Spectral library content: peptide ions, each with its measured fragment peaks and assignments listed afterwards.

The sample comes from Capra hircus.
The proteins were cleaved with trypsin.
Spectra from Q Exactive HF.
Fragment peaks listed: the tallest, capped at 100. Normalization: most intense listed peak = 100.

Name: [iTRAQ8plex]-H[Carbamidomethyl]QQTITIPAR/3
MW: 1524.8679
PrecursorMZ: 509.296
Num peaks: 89
101.071 16 immonium Q
110.071 11 immonium H
112.087 1 immonium R-NH3
128.082 2
129.066 3
141.102 2 internal PA-CO
146.092 3
155.093 1
158.092 2 y1-NH3
169.097 4 internal PA
175.119 14 y1
181.118 7
181.619 100
186.124 2
187.144 5 internal TI-CO
197.128 1 internal TI-H2O
211.119 1
212.103 2 internal QT-H2O
215.139 3 internal TI
216.135 1
227.432 1
229.129 2 y2-NH3
230.114 1 internal QT
236.151 4
239.114 2
240.099 4
243.173 2
247.173 1
249.651 1
250.149 9 b1++
257.125 2 internal QQ
258.663 9
276.214 5
278.217 1
283.177 1
298.176 2 internal TIT-H2O
300.179 3
305.173 2 b2-H2O++
305.666 1 b2-NH3++
314.179 14 b2++
316.187 2 internal TIT
322.692 3
323.135 2
325.195 1
326.183 16 y3-NH3
341.146 2
343.209 13 y3
355.697 2
361.244 2
362.231 10
364.211 2
369.692 3 b3-NH3++
378.208 5 b3++
408.226 1
409.210 2
411.208 3
419.726 5 b4-H2O++
420.223 2 b4-NH3++
426.237 2
427.222 1
428.731 2 b4++
455.299 1
456.293 4 y4
471.296 12 a1
482.263 2
496.777 1
498.294 3
499.291 40 b1
513.310 1
518.277 2
526.793 2 b6-H2O++
537.267 2
539.327 1 y5-H2O
557.236 1
557.341 16 y5
599.356 5 a2
627.346 3 b2
670.424 9 y6
727.438 2
753.464 1 y7-H2O
771.473 12 y7
855.506 1
881.522 1 y8-H2O
882.516 3
899.531 7 y8
993.546 1
1010.564 2 y9-NH3
1027.591 3 y9
1164.643 2
P(correct): 0.90